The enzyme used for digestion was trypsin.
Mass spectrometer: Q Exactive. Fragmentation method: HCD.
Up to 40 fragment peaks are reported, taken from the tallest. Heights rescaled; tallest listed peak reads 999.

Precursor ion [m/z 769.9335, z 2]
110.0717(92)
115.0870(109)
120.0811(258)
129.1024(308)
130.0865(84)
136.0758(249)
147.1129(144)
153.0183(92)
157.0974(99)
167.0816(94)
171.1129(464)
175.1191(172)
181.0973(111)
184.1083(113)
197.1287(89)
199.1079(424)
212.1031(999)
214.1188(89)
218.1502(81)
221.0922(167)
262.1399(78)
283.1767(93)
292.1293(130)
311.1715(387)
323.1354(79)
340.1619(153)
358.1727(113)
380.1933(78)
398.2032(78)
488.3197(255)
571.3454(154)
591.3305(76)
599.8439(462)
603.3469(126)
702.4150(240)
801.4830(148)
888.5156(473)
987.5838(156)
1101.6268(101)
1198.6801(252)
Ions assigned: 175.1191 y1+, 488.3197 y4+, 603.3469 y5+, 702.4150 y6+, 801.4830 y7+, 888.5156 y8+, 987.5838 y9+, 1101.6268 y10+, 1198.6801 y11+, 599.8439 y11++, 591.3305 y11-NH3++, 115.0870 a1+, 311.1715 internal PNV, 398.2032 internal PNVS
Best candidate: [Carbamyl]-VPTPNVSVVDLTVR (75%)
Observed mass: 1537.852 Da